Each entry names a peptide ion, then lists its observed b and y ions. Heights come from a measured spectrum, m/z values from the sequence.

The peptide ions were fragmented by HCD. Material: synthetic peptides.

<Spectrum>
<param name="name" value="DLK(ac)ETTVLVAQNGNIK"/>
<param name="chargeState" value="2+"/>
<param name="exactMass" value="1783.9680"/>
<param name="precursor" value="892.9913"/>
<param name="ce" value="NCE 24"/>
<mz_array>147.113 399.224 528.266 545.304 673.363 744.400 778.936 843.468 942.514 956.552 1041.583 1055.621 1156.668 1257.716 1386.759</mz_array>
<intensity_array>5 38 9 21 22 79 11 60 19 100 12 37 29 42 36</intensity_array>
<annotation>"y1" "b3" "b4" "y5" "y6" "y7" "y14(2+)" "y8" "b8" "y9" "b9" "y10" "y11" "y12" "y13"</annotation>
</Spectrum>

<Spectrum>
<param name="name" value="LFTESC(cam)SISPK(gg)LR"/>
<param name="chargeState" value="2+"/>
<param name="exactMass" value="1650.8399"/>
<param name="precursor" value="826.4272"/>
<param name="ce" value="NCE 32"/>
<mz_array>175.119 261.160 288.203 362.207 491.250 627.394 714.426 827.510 914.542 1074.572 1161.604 1290.647 1391.695</mz_array>
<intensity_array>20 32 7 14 7 63 100 40 64 61 85 27 40</intensity_array>
<annotation>"y1" "b2" "y2" "b3" "b4" "y4" "y5" "y6" "y7" "y8" "y9" "y10" "y11"</annotation>
</Spectrum>

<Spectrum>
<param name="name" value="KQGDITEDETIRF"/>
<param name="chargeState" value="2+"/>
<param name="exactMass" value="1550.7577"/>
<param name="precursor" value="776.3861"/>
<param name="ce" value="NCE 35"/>
<mz_array>166.086 257.161 314.182 322.187 429.209 435.271 536.319 542.293 643.341 665.362 780.389 887.411 909.431 1010.479 1123.563 1238.590 1295.611 1423.670</mz_array>
<intensity_array>26 28 6 15 21 9 19 6 2 66 36 6 28 74 43 15 100 28</intensity_array>
<annotation>"y1" "b2" "b3" "y2" "b4" "y3" "y4" "b5" "b6" "y5" "y6" "b8" "y7" "y8" "y9" "y10" "y11" "y12"</annotation>
</Spectrum>

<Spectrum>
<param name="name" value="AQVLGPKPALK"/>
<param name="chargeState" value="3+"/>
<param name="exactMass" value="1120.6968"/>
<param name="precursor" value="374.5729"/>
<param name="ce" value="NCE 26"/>
<mz_array>147.113 200.103 214.647 260.197 299.171 327.221 355.732 412.274 428.287 461.808 525.837 556.382 653.434 710.456 823.540</mz_array>
<intensity_array>38 45 4 10 7 12 64 56 40 100 19 4 16 74 26</intensity_array>
<annotation>"y1" "b2" "y4(2+)" "y2" "b3" "y6(2+)" "y7(2+)" "y8(2+)" "y4" "y9(2+)" "y10(2+)" "y5" "y6" "y7" "y8"</annotation>
</Spectrum>

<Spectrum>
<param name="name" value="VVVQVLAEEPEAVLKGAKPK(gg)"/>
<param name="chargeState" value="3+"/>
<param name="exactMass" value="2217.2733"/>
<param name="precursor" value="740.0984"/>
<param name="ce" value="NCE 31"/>
<mz_array>199.144 261.156 298.213 426.271 477.808 486.303 513.327 525.340 614.362 626.375 690.896 742.457 755.417 790.936 838.503 847.478 855.541 897.012 954.609 961.041 1010.576 1154.689 1251.742 1380.785</mz_array>
<intensity_array>63 14 16 29 3 8 4 18 23 69 24 16 42 87 5 100 20 53 9 28 20 7 40 8</intensity_array>
<annotation>"b2" "y1" "b3" "b4" "y8(2+)" "y3" "y9(2+)" "b5" "y5" "y11(2+)" "y12(2+)" "y6" "y13(2+)" "y14(2+)" "b8" "y15(2+)" "y7" "y16(2+)" "y8" "y17(2+)" "y18(2+)" "y10" "y11" "y12"</annotation>
</Spectrum>

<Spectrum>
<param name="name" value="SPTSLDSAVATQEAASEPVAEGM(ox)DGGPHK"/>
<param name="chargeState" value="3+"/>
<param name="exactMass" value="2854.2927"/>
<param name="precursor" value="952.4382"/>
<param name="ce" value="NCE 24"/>
<mz_array>185.092 286.140 373.172 486.256 495.267 507.719 601.283 605.780 670.301 688.315 713.817 749.336 759.352 784.854 814.351 849.375 858.420 913.405 929.457 943.394 963.929 999.447 1014.431 1030.505 1048.981 1084.500 1128.016 1158.564 1185.529 1210.552 1242.071 1285.587 1287.606 1336.111 1339.595 1426.627 1429.681 1497.664 1645.755</mz_array>
<intensity_array>7 7 11 14 11 7 18 68 11 4 14 7 18 7 18 7 36 7 18 14 18 29 21 7 36 14 21 4 43 100 18 18 4 11 11 14 4 11 7</intensity_array>
<annotation>"b2" "b3" "b4" "b5" "y5" "y10(2+)" "b6" "y12(2+)" "y13(2+)" "b7" "y14(2+)" "y15(2+)" "b8" "y16(2+)" "y8" "y17(2+)" "b9" "y18(2+)" "b10" "y9" "y19(2+)" "y20(2+)" "y10" "b11" "y21(2+)" "y22(2+)" "y23(2+)" "b12" "y24(2+)" "y12" "y25(2+)" "y26(2+)" "b13" "y27(2+)" "y13" "y14" "b15" "y15" "b17"</annotation>
</Spectrum>

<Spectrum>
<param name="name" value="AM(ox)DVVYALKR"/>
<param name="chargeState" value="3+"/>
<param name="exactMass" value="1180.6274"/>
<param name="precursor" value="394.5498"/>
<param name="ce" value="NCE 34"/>
<mz_array>175.119 208.653 219.080 244.171 303.214 325.703 334.107 375.237 416.298 424.771 433.175 482.285 487.335 532.244 650.398 749.467 848.535 963.562</mz_array>
<intensity_array>50 5 10 8 35 25 16 16 49 5 9 4 84 3 100 55 8 4</intensity_array>
<annotation>"y1" "y3(2+)" "b2" "y4(2+)" "y2" "y5(2+)" "b3" "y6(2+)" "y3" "y7(2+)" "b4" "y8(2+)" "y4" "b5" "y5" "y6" "y7" "y8"</annotation>
</Spectrum>

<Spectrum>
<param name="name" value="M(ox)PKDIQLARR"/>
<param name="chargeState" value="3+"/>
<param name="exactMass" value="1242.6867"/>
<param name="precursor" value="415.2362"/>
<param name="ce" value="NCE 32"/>
<mz_array>175.119 245.095 258.174 322.204 331.220 378.746 402.257 436.259 488.217 500.307 515.341 548.833 643.400 756.484 871.511</mz_array>
<intensity_array>38 2 3 9 2 83 8 100 3 76 8 76 4 2 3</intensity_array>
<annotation>"y1" "b2" "y4(2+)" "y5(2+)" "y2" "y6(2+)" "y3" "y7(2+)" "b4" "y8(2+)" "y4" "y9(2+)" "y5" "y6" "y7"</annotation>
</Spectrum>

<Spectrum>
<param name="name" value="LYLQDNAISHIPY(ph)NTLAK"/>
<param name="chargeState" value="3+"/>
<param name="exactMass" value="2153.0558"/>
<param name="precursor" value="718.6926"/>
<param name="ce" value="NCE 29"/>
<mz_array>147.113 218.150 277.155 331.234 390.239 443.707 518.297 568.779 612.295 668.837 704.355 761.377 818.890 882.919 886.407 939.461 999.491 1020.993 1136.550 1155.579 1223.582</mz_array>
<intensity_array>6 7 46 1 4 4 1 2 7 4 6 16 37 12 47 100 8 22 5 2 13</intensity_array>
<annotation>"y1" "y2" "b2" "y3" "b3" "y7(2+)" "b4" "y9(2+)" "y10(2+)" "y11(2+)" "y12(2+)" "y13(2+)" "y14(2+)" "y15(2+)" "y7" "y16(2+)" "y8" "y17(2+)" "y9" "b10" "y10"</annotation>
</Spectrum>

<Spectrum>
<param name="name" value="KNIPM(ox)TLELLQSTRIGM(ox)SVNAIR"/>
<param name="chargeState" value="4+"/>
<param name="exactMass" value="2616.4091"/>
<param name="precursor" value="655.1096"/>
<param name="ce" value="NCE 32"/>
<mz_array>175.119 288.203 300.662 351.186 356.229 359.240 407.728 453.282 472.250 473.283 528.792 566.816 572.352 585.334 600.317 617.340 649.363 659.383 660.856 673.374 692.879 701.365 724.886 754.736 781.428 814.449 830.445 837.970 902.491 943.492 1056.576</mz_array>
<intensity_array>26 7 4 5 25 3 2 3 9 14 9 2 3 6 8 15 8 3 62 3 44 19 100 4 42 11 6 19 19 23 13</intensity_array>
<annotation>"y1" "y2" "b5(2+)" "b6(2+)" "b3" "y3" "b7(2+)" "b4" "b8(2+)" "y4" "b9(2+)" "y10(2+)" "y5" "b10(2+)" "b5" "y11(2+)" "b11(2+)" "y6" "y12(2+)" "y18(3+)" "b12(2+)" "b6" "y13(2+)" "y20(3+)" "y14(2+)" "b7" "y22(3+)" "y15(2+)" "y16(2+)" "b8" "b9"</annotation>
</Spectrum>

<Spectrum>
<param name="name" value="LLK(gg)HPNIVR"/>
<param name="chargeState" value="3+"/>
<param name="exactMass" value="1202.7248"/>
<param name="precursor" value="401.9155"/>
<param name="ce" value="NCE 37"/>
<mz_array>175.119 227.175 274.187 299.687 368.217 387.271 469.313 489.286 501.314 598.367 735.426</mz_array>
<intensity_array>16 2 8 9 12 8 2 2 23 100 26</intensity_array>
<annotation>"y1" "b2" "y2" "y5(2+)" "y6(2+)" "y3" "b3" "y7(2+)" "y4" "y5" "y6"</annotation>
</Spectrum>